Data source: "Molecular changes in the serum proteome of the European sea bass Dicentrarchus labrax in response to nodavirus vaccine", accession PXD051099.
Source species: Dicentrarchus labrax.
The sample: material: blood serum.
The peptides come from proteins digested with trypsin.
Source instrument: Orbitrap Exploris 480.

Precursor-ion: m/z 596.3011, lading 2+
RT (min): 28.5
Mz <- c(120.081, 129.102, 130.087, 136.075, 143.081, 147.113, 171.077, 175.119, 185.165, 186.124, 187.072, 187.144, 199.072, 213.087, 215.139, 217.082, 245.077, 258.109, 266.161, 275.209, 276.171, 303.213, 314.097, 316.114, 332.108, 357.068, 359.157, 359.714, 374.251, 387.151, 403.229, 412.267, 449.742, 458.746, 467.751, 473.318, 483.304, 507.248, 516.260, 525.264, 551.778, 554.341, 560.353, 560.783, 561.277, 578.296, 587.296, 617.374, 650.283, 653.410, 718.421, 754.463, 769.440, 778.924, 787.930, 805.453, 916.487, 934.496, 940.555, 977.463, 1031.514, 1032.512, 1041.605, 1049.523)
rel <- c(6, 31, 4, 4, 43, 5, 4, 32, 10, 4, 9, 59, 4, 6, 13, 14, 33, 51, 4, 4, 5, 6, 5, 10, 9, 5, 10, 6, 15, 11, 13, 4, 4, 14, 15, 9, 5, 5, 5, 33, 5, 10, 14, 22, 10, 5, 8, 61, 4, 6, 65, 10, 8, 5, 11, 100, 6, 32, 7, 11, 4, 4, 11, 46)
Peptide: AADESTGSVAKR
Match probability: 0.99
Theoretical neutral mass: 1190.5891 Da; Matched intensity: 72%; Cleavages seen: 11 of 11; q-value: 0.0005; Specificity: one end was not made by the enzyme; Stretches of unproven order: none
What each peak is: 143.08 b2 | 175.12 y1 | 187.07 AD internal | 199.07 ES-18 internal | 217.08 ES internal | 245.08 DE internal | 258.11 b3 | 303.21 y2 | 314.10 DES-18 internal | 316.11 ADE internal | 332.11 DES internal | 359.16 a4 | 359.71 y7^2+ | 374.25 y3 | 387.15 b4 | 403.23 y8^2+ | 458.75 y9-18^2+ | 467.75 y9^2+ | 473.32 y4 | 516.26 y10-18^2+ | 525.26 y10^2+ | 551.78 y11-18^2+ | 560.35 y5 | 560.78 y11^2+ | 587.30 p-18^2+ | 617.37 y6 | 718.42 y7 | 805.45 y8 | 916.49 y9-18 | 934.50 y9 | 1031.51 y10-18 | 1032.51 y10-18 M+1 | 1049.52 y10